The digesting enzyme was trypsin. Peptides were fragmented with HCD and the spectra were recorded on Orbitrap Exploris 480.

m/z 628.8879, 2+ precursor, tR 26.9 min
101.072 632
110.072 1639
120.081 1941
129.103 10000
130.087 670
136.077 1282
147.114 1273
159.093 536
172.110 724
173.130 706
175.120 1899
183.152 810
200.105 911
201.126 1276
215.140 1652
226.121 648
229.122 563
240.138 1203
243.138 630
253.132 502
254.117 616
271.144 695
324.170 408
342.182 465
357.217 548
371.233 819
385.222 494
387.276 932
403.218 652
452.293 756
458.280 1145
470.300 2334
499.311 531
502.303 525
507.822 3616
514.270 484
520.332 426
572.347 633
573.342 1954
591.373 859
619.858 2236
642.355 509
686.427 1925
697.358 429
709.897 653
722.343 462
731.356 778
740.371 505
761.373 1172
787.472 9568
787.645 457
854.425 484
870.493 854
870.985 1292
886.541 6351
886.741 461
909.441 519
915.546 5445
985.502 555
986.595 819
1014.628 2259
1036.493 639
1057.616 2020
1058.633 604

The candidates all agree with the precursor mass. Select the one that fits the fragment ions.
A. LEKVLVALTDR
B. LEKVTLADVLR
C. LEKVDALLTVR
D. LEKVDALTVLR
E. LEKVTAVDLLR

Best fit: B
b and y ions with a match: 9 for A, 14 for B, 10 for C, 12 for D and 10 for E.

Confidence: near certain, 99%
Peaks accounted for: y1 +R (175.12); y3 +VL (387.28); y4 +D (502.30); y5 +A (573.34); y6 +L (686.43); y7 +T (787.47); y8 +V (886.54); y9 +K (1014.63); y9++ (507.82); y10++ +E (572.35); b2 +LE (243.14); b3 +K (371.23); b4 +V (470.30); b8 (870.49); y9-NH3++ (499.31); b4-H2O (452.29); a2 (215.14); internal-VT-CO (173.13); internal-VT (201.13); internal-EKV (357.22)
Probable co-eluting peptide: QAAAPNLAFVVR, charge 2, m/z 628.86; its peaks: b2 (200.11); b3 (271.14); b4 (342.18); y4 (520.33); y8 (915.55); y10 (1057.62)